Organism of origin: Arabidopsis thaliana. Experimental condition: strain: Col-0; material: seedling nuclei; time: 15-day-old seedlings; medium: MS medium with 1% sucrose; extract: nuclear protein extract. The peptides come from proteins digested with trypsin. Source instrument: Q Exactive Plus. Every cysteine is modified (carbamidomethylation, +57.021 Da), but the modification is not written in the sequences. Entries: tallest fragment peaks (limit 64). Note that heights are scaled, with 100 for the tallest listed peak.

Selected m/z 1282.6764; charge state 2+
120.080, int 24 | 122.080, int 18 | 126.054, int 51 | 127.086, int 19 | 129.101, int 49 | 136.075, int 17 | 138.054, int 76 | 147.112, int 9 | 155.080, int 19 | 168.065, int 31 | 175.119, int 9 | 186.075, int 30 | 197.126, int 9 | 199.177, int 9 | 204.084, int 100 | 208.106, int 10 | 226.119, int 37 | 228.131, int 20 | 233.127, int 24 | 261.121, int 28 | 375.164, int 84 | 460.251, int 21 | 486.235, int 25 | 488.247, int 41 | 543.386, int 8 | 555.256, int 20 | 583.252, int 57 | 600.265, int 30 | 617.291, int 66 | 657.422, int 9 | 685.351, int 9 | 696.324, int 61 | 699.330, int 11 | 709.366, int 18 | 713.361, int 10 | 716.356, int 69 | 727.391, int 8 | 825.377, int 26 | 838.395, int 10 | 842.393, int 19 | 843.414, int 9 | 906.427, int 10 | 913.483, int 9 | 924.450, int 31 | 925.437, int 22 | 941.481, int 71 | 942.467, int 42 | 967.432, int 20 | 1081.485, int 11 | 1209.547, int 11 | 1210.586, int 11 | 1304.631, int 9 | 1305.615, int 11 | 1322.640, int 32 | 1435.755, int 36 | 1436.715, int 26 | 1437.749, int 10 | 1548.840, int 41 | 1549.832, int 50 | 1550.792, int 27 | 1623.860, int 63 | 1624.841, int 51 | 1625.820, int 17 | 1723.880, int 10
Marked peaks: 375.16 [internal PYN]; 941.48 [b9]; 716.36 [internal PYNLEV]; 617.29 [internal PYNLE]; 1623.86 [y14]; 583.25 [b6-NH3]; 488.25 [internal PYNL]; 226.12 [b3]; 924.45 [b9-NH3]; 825.38 [b8-NH3]; 486.24 [b5]; 120.08 [immonium F]; 127.09 [a2]; 155.08 [b2]; 136.08 [immonium Y]; 208.11 [b3-H2O]; 713.36 [b7]; 543.39 [y5]
Possible identities:
#1 GPAPYNLEVPTYSFLEENKLLIG	probable
Share of listed intensity explained: 37%
Bond coverage: 6 of 22
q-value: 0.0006
Measured neutral mass: 2563.338 Da